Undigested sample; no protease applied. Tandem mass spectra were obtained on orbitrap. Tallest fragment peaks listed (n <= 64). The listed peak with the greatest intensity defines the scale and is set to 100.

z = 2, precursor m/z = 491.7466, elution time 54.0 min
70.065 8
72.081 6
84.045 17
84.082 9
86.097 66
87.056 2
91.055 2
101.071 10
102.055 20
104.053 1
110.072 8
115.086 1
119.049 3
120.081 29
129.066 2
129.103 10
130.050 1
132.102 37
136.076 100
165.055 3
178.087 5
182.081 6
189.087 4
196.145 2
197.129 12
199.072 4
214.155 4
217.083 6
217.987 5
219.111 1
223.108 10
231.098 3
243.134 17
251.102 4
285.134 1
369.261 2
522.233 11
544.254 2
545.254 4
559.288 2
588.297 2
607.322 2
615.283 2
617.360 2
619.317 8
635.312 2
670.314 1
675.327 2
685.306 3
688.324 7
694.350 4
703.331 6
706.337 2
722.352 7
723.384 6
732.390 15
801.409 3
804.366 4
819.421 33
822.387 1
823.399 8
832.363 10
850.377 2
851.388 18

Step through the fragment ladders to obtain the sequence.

Since the precursor at m/z 491.7466 has charge 2+, its neutral mass is 981.479 Da.

The y series is read from the C-terminus and starts from water plus a proton (19.018):
y1 132.102: +113.084 = L/I
y 617.360: +485.258 = an unassigned stretch
y 732.390: +115.030 = D
y 819.421: +87.031 = S
From the final y ion to the full peptide (MH+): 163.06 = Y

b ladder from the N-terminus, baseline proton = 1.007:
b2 251.102: +250.095 = a gap that may be C + F, or S + Y (this step gives no order)
b4 522.233: +271.131 = a gap that may be D + R (this step gives no order)
b5 635.312: +113.079 = L/I
b6 722.352: +87.040 = S
b7 851.388: +129.036 = E
Last b -> MH+ - H2O (whole peptide): 113.09 = L/I

From b 522.233, y 617.360 and the neutral mass: 156.10 = R

The peptide matched here is YSDRISEL; its mass is calculated as 981.477 Da. The mass differences alone cannot distinguish L from I.

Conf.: 0.99
Explained peaks:
* 84.045 = imm. E-H2O
* 86.097 = imm. L/I
* 102.055 = imm. E
* 132.102 = y1
* 136.076 = imm. Y
* 189.087 = int(SE-CO)
* 199.072 = int(SE-H2O)
* 217.083 = int(SE)
* 223.108 = a2
* 243.134 = y2-H2O
* 251.102 = b2
* 522.233 = b4
* 607.322 = a5
* 617.360 = y5
* 635.312 = b5
* 694.350 = a6
* 722.352 = b6
* 732.390 = y6
* 801.409 = y7-H2O
* 819.421 = y7
* 823.399 = a7
* 851.388 = b7